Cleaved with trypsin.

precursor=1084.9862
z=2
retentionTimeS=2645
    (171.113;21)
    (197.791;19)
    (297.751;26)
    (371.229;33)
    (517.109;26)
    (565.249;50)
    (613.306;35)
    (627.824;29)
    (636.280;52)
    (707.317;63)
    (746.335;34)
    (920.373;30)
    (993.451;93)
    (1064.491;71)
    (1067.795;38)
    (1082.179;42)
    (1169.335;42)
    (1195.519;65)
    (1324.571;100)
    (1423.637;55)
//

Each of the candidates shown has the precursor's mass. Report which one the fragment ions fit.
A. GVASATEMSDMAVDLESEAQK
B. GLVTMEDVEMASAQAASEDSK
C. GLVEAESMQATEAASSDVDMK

B

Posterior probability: 99%
Identified fragments: b2 at 171.113; b4 at 371.229; y5 at 565.249; b6-H2O at 613.306; y6 at 636.280; y7 at 707.317; b7 at 746.335; y10 at 993.451; y11 at 1064.491; y12 at 1195.519; y13 at 1324.571; y14 at 1423.637